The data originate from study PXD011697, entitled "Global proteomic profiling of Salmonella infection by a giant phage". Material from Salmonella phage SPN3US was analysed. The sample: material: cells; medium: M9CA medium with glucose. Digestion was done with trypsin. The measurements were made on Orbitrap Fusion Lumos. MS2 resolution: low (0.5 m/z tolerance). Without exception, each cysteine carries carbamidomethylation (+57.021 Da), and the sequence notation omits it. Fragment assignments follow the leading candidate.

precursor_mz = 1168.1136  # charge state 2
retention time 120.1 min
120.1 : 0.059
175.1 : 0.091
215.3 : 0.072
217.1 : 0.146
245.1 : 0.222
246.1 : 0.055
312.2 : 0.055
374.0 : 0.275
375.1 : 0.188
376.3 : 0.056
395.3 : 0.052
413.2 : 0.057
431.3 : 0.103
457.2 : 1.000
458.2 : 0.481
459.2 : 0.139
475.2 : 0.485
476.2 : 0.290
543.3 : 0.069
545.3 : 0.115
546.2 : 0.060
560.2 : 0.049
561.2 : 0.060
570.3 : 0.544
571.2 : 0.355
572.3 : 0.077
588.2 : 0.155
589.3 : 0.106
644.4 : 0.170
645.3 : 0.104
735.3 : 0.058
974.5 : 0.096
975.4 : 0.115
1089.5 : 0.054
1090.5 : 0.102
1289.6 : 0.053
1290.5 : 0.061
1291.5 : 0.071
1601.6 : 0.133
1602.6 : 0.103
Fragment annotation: 120.1 (imm(F)) | 175.1 (y1) | 217.1 (a2) | 245.1 (b2) | 374.0 (b3) | 457.2 (b4-H2O) | 475.2 (b4) | 545.3 (y5) | 560.2 (a5) | 570.3 (b5-H2O) | 588.2 (b5) | 644.4 (y6) | 735.3 (b6) | 974.5 (y9) | 1089.5 (y10) | 1289.6 (y12)
Proposed sequence: (+26)-FAETLFPTITVDTNDVGITVR (highly likely, 90%)
Modified residues: an acetaldehyde adduct on the N-terminus
Monoisotopic mass: 2334.2107 Da
Precursor mass error: +0.8 ppm
Bond coverage: 11 of 20
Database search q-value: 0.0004
Organism: Salmonella phage
Measured neutral mass: 2334.213 Da